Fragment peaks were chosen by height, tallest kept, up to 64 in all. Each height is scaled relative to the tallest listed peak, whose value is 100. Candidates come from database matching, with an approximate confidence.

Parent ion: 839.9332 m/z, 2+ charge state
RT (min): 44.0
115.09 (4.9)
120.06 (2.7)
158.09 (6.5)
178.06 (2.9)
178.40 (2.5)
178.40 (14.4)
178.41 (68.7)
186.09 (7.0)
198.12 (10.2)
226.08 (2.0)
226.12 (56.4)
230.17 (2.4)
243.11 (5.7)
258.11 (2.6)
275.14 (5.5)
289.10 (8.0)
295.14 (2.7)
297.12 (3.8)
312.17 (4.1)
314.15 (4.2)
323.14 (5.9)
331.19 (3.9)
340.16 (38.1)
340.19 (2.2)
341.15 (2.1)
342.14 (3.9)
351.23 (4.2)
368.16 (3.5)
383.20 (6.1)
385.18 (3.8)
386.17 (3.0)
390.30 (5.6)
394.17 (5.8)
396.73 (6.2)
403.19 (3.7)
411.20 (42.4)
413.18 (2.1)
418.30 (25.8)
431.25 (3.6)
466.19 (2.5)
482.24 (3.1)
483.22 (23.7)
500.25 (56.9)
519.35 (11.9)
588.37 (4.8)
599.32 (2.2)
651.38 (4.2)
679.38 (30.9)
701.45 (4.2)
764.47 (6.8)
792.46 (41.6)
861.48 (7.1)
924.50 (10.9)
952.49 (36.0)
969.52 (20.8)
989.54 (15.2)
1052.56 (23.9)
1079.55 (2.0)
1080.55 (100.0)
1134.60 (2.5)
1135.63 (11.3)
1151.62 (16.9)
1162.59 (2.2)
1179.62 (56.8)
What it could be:
* (+304.21)-ITC(+57.02)LC(+57.02)QVPQNAA (confidence 0.99)
Molecular formula: C64[13C]7H120N18[15N]2O22S2 | Precursor mass error: +0.9 ppm | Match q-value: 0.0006 | Precursor neutral mass: 1677.852 Da | Order not fixed by the main ion series: N10-A12
Marked peaks:
- 158.09: internal NA-CO
- 186.09: internal NA
- 198.12: internal PQ-CO
- 226.12: internal PQ
- 243.11: internal QN
- 258.11: y3-NH3
- 275.14: y3
- 289.10: internal C(+57.02)Q
- 314.15: internal QNA
- 340.16: internal PQN
- 385.18: y4-H2O
- 386.17: y4-NH3
- 390.30: a1
- 403.19: y4
- 411.20: internal PQNA
- 418.30: b1
- 483.22: y5-NH3
- 500.25: y5
- 519.35: b2
- 599.32: y6
- 651.38: a3
- 679.38: b3
- 764.47: a4
- 792.46: b4
- 924.50: a5
- 952.49: b5
- 1052.56: a6
- 1080.55: b6
- 1151.62: a7
- 1162.59: b7-NH3
- 1179.62: b7

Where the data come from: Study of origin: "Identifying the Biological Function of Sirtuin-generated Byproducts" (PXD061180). Sample: Homo sapiens. Sample details: strain: HCT116; material: cell lysate; extract: soluble fraction after 48-58 °C heat gradient; multiplexed treatments: water control, O-acetyl-ADP-ribose, ADP-ribose, nicotinamide, NAD, AMP (1 mM each). The protease here was trypsin. The measurements used Orbitrap Fusion Lumos as the mass spectrometer and HCD for fragmentation.